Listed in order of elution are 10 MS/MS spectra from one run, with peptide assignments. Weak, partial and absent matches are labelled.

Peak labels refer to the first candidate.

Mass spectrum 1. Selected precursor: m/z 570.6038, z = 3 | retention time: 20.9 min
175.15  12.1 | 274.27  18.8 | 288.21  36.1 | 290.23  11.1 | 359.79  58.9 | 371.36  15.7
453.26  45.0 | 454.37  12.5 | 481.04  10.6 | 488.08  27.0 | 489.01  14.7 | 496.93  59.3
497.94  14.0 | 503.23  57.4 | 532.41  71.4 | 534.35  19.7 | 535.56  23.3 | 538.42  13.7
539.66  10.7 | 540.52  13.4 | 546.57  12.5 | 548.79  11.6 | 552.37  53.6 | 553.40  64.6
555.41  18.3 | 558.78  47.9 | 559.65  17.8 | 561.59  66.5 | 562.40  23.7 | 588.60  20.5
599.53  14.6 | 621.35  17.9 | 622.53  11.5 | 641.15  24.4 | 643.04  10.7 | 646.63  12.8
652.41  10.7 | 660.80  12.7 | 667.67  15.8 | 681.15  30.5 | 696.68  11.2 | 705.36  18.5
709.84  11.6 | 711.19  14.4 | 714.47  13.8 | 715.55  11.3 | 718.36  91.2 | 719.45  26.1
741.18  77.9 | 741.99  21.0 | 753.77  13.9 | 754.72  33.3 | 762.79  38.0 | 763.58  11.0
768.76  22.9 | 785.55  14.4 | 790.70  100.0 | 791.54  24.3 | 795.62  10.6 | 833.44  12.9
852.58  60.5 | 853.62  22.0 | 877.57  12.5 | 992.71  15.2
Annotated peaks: 175.15 [y1], 290.23 [y2], 534.35 [y4], 621.35 [y5], 718.36 [y6], 359.79 [y6++], 833.44 [y7], 652.41 [y11++], 681.15 [y12++], 754.72 [y13++], 503.23 [y13+++], 877.57 [b8], 496.93 [b9++], 646.63 [b12++], 711.19 [b13++], 588.60 [y10++ or b11++], 719.45 [y6 isotope]
Interpretation: DSFGKLTKDPSDEDR
Est. probability: 99%
Lower-ranked matches: none close
Modified residues: none; Elemental formula: C71H112N20O29; Share of listed intensity explained: 29%

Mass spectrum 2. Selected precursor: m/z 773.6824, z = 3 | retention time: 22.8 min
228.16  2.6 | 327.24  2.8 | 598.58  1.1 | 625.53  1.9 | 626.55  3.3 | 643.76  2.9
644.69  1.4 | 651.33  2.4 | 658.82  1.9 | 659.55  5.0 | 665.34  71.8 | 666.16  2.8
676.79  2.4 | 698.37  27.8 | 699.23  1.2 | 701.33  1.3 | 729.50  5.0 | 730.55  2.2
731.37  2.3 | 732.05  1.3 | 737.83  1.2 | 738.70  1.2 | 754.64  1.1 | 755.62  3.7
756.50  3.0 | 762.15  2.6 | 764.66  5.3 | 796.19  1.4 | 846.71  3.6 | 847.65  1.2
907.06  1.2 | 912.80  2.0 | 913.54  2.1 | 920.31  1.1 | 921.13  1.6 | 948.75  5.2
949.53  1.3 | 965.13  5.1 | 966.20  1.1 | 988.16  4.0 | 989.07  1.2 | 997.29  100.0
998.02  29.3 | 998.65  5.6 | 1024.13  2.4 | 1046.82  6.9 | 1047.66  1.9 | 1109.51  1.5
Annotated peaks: 651.33 [y11++], 731.37 [y12++], 846.71 [y14++], 948.75 [y16++], 997.29 [y17++], 665.34 [y17+++], 1046.82 [y18++], 698.37 [y18+++], 228.16 [b2], 327.24 [b3], 729.50 [b7], 730.55 [b7 isotope]
Interpretation: LNVPGM(ox)TEC(cam)PSC(cam)GEMKLSHR
Est. probability: 90%
Lower-ranked matches: none close
Modified residues: oxidation on M6, carbamidomethylation on C9 and carbamidomethylation on C12; Elemental formula: C93H155N29O32S4; Share of listed intensity explained: 68%

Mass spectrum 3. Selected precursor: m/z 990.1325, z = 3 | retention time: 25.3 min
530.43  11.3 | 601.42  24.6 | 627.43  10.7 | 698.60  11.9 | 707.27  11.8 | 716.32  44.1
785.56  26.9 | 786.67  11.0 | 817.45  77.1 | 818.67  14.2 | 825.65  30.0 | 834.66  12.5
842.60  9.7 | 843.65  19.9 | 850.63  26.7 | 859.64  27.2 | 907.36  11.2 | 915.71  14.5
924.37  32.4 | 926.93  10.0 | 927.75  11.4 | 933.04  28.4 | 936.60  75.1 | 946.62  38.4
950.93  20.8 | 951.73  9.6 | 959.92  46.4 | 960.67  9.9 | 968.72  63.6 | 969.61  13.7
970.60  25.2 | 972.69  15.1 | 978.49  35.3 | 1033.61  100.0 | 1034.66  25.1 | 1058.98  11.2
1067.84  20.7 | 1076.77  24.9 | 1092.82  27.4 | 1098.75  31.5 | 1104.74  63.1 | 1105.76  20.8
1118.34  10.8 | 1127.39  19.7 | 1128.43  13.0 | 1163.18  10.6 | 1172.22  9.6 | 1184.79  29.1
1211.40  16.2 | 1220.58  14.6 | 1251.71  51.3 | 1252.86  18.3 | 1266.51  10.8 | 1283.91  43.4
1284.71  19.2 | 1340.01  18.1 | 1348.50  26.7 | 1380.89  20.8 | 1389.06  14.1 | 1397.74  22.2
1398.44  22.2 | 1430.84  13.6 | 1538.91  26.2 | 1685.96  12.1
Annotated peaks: 530.43 [y4], 601.42 [y5], 817.45 [y7], 946.62 [y8], 1033.61 [y9], 1104.74 [y10], 1251.71 [y11], 1380.89 [y12], 1538.91 [y14], 1685.96 [y15], 843.65 [y15++], 1092.82 [y20++], 627.43 [b5], 785.56 [b7], 842.60 [b8], 970.60 [b9], 1098.75 [b10], 1430.84 [b13], 859.64 [b16++], 933.04 [b17++], 968.72 [b18++], 1076.77 [b20++], 1127.39 [b21++], 1184.79 [b22++], 1397.74 [b26++], 698.60 [y6-H2O], 834.66 [y15-H2O++], 850.63 [b16-H2O++], 924.37 [b17-H2O++], 1067.84 [b20-H2O++], 1118.34 [b21-H2O++], 1211.40 [b23-H2O++], 716.32 [y6 or b13++], 1283.91 [b12 or b24++], 786.67 [b7 isotope], 1034.66 [y9 isotope], 1105.76 [y10 isotope], 1252.86 [y11 isotope]
Interpretation: KQNQQSAGQQGQFGTEFASETDAQQVR
Est. probability: 99%
Lower-ranked matches: none close
Modified residues: none; Elemental formula: C122H190N40O47; Share of listed intensity explained: 69%

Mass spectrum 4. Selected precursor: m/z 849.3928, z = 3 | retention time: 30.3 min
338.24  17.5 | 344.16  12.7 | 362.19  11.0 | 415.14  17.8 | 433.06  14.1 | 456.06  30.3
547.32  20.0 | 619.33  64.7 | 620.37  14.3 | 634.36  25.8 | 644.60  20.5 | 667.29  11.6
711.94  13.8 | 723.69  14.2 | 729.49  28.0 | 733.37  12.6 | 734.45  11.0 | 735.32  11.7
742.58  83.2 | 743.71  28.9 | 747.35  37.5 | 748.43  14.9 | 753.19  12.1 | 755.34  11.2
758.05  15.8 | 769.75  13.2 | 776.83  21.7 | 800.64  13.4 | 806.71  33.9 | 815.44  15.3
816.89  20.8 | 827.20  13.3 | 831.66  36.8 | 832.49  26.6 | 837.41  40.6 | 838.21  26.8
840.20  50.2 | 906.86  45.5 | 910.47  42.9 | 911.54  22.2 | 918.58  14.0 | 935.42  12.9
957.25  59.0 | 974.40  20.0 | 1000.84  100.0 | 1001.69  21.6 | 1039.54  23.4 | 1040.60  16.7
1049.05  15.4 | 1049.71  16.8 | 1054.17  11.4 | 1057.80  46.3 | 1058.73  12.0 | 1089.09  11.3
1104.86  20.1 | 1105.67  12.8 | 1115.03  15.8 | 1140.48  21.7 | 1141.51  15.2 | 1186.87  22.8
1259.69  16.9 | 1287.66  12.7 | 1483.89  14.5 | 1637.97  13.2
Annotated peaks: 456.06 [y4], 619.33 [y5], 747.35 [y6], 910.47 [y7], 1039.54 [y8], 1140.48 [y9], 1287.66 [y10], 644.60 [y10++], 1483.89 [y12], 742.58 [y12++], 806.71 [y13++], 906.86 [y15++], 957.25 [y16++], 1000.84 [y17++], 1057.80 [y18++], 362.19 [b3], 433.06 [b4], 547.32 [b5], 634.36 [b6], 735.32 [b7], 935.42 [b9], 1259.69 [b12], 1186.87 [b21++], 344.16 [b3-H2O], 415.14 [b4-H2O], 729.49 [y6-H2O or y19+++], 620.37 [y5 isotope], 748.43 [y6 isotope], 911.54 [y7 isotope], 1040.60 [y8 isotope], 1141.51 [y9 isotope]
Interpretation: (pyro)-QYSANSTEAKPVFTEYQYSGHR
Est. probability: 99%
Lower-ranked matches: none close
Modified residues: cyclisation to pyroglutamate on the N-terminus; Elemental formula: C113H160N30O38; Share of listed intensity explained: 60%

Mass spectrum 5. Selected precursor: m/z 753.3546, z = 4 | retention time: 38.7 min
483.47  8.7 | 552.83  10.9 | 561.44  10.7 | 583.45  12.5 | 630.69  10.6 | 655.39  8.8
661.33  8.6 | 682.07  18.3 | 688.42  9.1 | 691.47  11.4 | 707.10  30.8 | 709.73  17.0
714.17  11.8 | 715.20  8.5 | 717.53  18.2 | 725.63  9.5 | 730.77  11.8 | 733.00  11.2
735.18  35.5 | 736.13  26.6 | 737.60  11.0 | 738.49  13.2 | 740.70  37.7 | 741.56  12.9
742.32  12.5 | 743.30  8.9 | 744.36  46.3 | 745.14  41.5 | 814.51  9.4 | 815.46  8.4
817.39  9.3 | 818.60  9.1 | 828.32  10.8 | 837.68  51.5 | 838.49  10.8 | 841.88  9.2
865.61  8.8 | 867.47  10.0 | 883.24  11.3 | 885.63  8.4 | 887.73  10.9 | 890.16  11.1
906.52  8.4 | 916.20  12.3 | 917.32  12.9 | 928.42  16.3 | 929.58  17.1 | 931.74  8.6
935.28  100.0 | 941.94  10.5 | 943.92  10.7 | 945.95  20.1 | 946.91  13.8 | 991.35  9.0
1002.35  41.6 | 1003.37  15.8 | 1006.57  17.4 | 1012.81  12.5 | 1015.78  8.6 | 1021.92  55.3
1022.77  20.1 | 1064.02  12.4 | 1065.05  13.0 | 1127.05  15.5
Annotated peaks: 717.53 [y6], 883.24 [y15++], 1021.92 [y18++]
Interpretation: AHGYDTNPIGGYDKENIAETFGLDKER
Est. probability: 90%
Lower-ranked matches: none close
Modified residues: none; Elemental formula: C131H196N36O46; Share of listed intensity explained: 8%

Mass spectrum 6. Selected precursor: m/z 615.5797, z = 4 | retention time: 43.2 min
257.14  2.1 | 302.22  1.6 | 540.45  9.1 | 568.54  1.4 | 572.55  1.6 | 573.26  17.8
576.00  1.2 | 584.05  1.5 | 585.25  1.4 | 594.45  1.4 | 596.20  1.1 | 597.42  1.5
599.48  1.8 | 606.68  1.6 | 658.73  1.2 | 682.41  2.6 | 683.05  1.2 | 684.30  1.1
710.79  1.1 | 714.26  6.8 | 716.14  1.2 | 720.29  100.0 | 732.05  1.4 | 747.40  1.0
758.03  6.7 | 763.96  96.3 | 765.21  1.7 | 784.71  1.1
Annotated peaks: 682.41 [y12++], 763.96 [y21+++], 257.14 [b5++], 714.26 [y20-H2O+++], 720.29 [y20+++ or b7-H2O]
Interpretation: GLMPNPKTGTVTFEVEKAIGEIK
Est. probability: 90%
Lower-ranked matches: none close
Modified residues: none; Elemental formula: C110H183N27O34S; Share of listed intensity explained: 77%

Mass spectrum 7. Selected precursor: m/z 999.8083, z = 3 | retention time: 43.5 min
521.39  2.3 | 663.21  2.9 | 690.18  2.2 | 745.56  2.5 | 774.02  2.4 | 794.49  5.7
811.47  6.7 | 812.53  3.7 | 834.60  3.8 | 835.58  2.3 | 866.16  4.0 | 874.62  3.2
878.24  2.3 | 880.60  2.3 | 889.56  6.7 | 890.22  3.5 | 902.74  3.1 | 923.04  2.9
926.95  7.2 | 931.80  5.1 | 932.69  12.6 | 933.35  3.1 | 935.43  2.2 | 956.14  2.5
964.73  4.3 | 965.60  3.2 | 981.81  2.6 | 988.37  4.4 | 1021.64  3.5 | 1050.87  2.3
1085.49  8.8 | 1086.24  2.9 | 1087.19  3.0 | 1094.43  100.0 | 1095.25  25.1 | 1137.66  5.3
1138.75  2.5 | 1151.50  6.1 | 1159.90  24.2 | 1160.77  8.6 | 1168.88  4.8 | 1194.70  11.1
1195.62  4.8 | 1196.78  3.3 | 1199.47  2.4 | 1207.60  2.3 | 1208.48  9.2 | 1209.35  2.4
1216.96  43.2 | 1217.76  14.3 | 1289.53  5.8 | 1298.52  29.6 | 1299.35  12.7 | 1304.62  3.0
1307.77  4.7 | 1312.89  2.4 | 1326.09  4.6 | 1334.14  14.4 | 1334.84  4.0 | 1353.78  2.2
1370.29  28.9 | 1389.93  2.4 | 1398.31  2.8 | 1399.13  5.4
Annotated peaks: 834.60 [y7], 1137.66 [y10], 1194.70 [y11], 1307.77 [y12], 690.18 [y13++], 874.62 [y16++], 1094.43 [y20++], 1159.90 [y21++], 1216.96 [y22++], 1298.52 [y23++], 1334.14 [y24++], 1398.31 [y25++], 811.47 [b7], 902.74 [b16++], 932.69 [y25+++ or y8-NH3], 1085.49 [y20-H2O++ or y20-NH3++], 812.53 [b7 isotope], 835.58 [y7 isotope], 1138.75 [y10 isotope], 1195.62 [y11 isotope]
Interpretation: MAEAYNMPVENIKQAIGSTDAMKEDLK
Est. probability: 99%
Lower-ranked matches: none close
Modified residues: none; Elemental formula: C127H209N33O44S3; Share of listed intensity explained: 55%

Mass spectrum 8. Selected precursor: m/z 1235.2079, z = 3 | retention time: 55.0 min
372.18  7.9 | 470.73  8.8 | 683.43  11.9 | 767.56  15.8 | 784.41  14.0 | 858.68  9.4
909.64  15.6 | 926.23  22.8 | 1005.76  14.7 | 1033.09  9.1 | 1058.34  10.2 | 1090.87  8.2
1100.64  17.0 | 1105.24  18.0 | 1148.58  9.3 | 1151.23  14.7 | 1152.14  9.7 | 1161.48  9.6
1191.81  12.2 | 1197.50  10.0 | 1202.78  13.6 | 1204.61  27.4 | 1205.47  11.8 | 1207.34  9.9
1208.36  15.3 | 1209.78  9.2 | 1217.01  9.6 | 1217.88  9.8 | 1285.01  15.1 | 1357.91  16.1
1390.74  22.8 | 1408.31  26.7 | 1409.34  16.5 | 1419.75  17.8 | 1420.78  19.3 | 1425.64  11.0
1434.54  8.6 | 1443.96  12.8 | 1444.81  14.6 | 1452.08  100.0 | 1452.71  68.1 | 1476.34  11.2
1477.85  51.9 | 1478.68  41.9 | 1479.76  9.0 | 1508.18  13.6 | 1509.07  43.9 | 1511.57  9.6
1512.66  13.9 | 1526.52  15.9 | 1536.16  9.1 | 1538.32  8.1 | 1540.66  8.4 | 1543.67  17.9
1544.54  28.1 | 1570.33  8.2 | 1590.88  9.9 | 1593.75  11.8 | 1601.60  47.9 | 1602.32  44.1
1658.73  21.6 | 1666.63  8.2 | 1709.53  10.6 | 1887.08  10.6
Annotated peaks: 683.43 [y6], 1204.61 [y10], 1390.74 [y11], 1477.85 [y12], 1590.88 [y13], 1161.48 [y20++], 1357.91 [y23++], 1408.31 [y24++], 1452.08 [y25++], 1508.18 [y26++], 1543.67 [y27++], 1601.60 [y28++], 1197.50 [y32+++], 1512.66 [b14], 1887.08 [b18], 1511.57 [b27++], 372.18 [b4-H2O], 784.41 [b8-H2O], 1105.24 [b21-H2O++], 909.64 [y15++ or y8-NH3], 1205.47 [y10 isotope], 1478.68 [y12 isotope]
Interpretation: NSSTIDALSTM(ox)VM(ox)EGSMVKVISWYDNESGYSNR
Est. probability: 60%
Lower-ranked matches: NSSTIDALSTMVM(ox)EGSM(ox)VKVISWYDNESGYSNR (prob. 15%); NSSTIDALSTM(ox)VMEGSM(ox)VKVISWYDNESGYSNR (prob. 15%)
These differ only in where the modification sits.

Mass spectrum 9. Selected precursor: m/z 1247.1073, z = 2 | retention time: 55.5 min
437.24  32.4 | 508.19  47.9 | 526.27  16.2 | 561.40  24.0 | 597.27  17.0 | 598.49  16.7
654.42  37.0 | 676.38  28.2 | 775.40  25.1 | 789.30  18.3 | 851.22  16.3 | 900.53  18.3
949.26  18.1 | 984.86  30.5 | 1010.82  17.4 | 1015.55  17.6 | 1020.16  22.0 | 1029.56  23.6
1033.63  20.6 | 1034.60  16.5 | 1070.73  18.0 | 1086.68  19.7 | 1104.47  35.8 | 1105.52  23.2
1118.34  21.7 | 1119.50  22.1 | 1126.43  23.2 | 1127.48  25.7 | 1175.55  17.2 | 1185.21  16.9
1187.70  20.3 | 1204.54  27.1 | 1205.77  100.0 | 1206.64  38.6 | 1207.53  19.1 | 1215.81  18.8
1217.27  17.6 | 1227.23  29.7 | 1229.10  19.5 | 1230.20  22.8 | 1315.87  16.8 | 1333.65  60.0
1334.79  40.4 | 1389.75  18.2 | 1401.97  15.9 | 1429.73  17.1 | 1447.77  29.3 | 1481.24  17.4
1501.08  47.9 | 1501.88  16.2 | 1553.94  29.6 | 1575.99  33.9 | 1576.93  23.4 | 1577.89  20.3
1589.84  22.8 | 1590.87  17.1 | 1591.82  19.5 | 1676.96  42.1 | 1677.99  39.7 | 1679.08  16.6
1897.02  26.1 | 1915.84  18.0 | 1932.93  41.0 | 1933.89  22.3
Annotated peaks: 561.40 [y5], 676.38 [y6], 775.40 [y7], 1033.63 [y9], 1104.47 [y10], 1205.77 [y11], 1333.65 [y12], 1575.99 [y14], 1676.96 [y15], 1897.02 [y17], 949.26 [y17++], 984.86 [y18++], 1020.16 [y19++], 1070.73 [y20++], 526.27 [b5], 597.27 [b6], 654.42 [b7], 1389.75 [b13], 1589.84 [b15], 1932.93 [b18], 1015.55 [y9-H2O], 1086.68 [y10-H2O], 1187.70 [y11-H2O], 1118.34 [y21-H2O++], 437.24 [b4-H2O], 900.53 [b9-H2O], 1029.56 [b10-H2O], 1034.60 [y9 isotope], 1105.52 [y10 isotope], 1206.64 [y11 isotope], 1334.79 [y12 isotope], 1576.93 [y14 isotope], 1590.87 [b15 isotope], 1677.99 [y15 isotope], 1933.89 [b18 isotope]
Interpretation: (pyro)-QEITAAGYTELKTAEEVDEALTK
Est. probability: 99%
Lower-ranked matches: none close
Modified residues: cyclisation to pyroglutamate on the N-terminus; Elemental formula: C108H173N25O42; Share of listed intensity explained: 61%

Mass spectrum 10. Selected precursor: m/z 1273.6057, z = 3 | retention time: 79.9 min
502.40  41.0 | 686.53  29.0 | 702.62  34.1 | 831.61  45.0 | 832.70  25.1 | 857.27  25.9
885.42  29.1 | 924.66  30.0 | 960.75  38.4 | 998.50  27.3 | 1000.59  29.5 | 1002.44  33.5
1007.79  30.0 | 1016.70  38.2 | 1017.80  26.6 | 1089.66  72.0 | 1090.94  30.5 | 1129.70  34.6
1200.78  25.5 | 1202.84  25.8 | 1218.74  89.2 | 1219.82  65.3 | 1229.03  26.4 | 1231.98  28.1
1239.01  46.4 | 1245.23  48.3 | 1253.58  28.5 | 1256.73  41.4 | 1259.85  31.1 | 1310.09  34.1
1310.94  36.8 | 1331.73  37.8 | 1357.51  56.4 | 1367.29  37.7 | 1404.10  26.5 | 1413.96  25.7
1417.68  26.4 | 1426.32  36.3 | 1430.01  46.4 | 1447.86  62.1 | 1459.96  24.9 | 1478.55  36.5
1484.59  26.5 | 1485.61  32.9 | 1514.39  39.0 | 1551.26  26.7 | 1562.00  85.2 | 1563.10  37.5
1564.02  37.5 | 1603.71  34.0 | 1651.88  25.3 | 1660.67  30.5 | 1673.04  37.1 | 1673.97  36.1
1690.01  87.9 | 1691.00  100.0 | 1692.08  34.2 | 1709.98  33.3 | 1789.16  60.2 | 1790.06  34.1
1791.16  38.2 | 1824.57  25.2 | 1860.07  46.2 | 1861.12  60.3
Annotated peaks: 502.40 [y4], 702.62 [y6], 831.61 [y7], 960.75 [y8], 1089.66 [y9], 1218.74 [y10], 1331.73 [y11], 1562.00 [y13], 1690.01 [y14], 1789.16 [y15], 1860.07 [y16], 1310.09 [y24++], 1016.70 [b9], 686.53 [b13++], 1129.70 [b22++], 1200.78 [y10-H2O], 1651.88 [y30-H2O++], 832.70 [y7 isotope], 1017.80 [b9 isotope], 1219.82 [y10 isotope], 1563.10 [y13 isotope], 1691.00 [y14 isotope], 1790.06 [y15 isotope], 1861.12 [y16 isotope]
Interpretation: EQGSPKYLLANGLGSDTDIAVQDDIEEEESLDIVR
Est. probability: 90%
Lower-ranked matches: none close
Modified residues: none; Elemental formula: C162H260N42O64; Share of listed intensity explained: 46%

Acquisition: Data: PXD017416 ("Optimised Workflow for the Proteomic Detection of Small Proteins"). Species sampled: Bacillus subtilis subsp. subtilis str. 168. Peptides were generated by digestion with trypsin. Fragmentation was done with CID. Fragments were measured at unit resolution, so match them within 0.5 m/z.